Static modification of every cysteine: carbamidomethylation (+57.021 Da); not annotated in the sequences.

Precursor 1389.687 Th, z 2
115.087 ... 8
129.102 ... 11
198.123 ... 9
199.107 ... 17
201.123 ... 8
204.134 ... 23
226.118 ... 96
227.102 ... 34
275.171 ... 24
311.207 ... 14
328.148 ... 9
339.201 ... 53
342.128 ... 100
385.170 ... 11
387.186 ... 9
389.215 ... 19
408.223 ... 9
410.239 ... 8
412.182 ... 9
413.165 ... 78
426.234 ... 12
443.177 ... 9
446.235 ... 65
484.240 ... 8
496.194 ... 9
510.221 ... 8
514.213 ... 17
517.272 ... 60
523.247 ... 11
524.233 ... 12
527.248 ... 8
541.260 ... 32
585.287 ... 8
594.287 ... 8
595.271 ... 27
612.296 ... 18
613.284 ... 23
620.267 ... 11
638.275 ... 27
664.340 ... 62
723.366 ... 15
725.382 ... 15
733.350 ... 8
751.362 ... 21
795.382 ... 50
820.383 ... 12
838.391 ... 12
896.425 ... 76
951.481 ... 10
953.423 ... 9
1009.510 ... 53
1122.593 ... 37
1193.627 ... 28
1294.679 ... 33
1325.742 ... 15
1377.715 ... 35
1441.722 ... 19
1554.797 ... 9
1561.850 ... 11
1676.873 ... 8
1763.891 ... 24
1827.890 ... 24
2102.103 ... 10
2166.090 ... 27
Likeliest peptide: VTPEDAPQISDAIM[Oxidation]TALLTMFAGNAGK (confidence 0.99)
Molecular formula: C120H196N30O41S2; Theoretical neutral mass: 2777.3616 Da; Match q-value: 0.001; Residues the ladder does not order: V1-T2, P3-A6, P7-Q8, S10-A12, G26-K27
Marked peaks: 342.128 -> int(PED); 226.118 -> int(PQ); 413.165 -> int(PEDA); 896.425 -> y9; 446.235 -> y5; 664.340 -> y7; 517.272 -> y6; 1009.510 -> y10; 339.201 -> int(PQI); 795.382 -> y8; 1122.593 -> y11; 1377.715 -> y14-CH4SO; 227.102 -> int(PE); 1294.679 -> y13; 541.260 -> int(PQISD); 1193.627 -> y12; 2166.090 -> y21; 595.271 -> b6-H2O; 638.275 -> int(PEDAPQ); 1763.891 -> y18-CH4SO; 275.171 -> y3; 1827.890 -> y18; 613.284 -> b6; 204.134 -> y2; 389.215 -> y4; 1441.722 -> y14; 612.296 -> int(PQISDA); 199.107 -> int(TP); 426.234 -> int(PQIS); 524.233 -> b5-H2O; 820.383 -> b8-H2O; 838.391 -> b8; 129.102 -> y1-H2O; 2102.103 -> y21-CH4SO; 951.481 -> b9; 198.123 -> int(PQ-CO); 387.186 -> int(ISDA); 443.177 -> int(TPED); 328.148 -> int(TPE); 412.182 -> int(DAPQ); 1554.797 -> y15; 410.239 -> int(APQI); 201.123 -> b2; 1676.873 -> y17-CH4SO; 585.287 -> a6; 510.221 -> int(PEDAP)

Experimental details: The study's record names Spodoptera frugiperda and Trichoplusia ni. Conditions of this sample: strain: Sf21; material: cells; extract: tryptic peptides, high pH reversed-phase prefractionated; method: MaxQuant Andromeda peak list, HCD FTMS. Protein digestion was performed with trypsin. Fragment peaks have been charge-reduced to 1+ wherever their charge could be determined.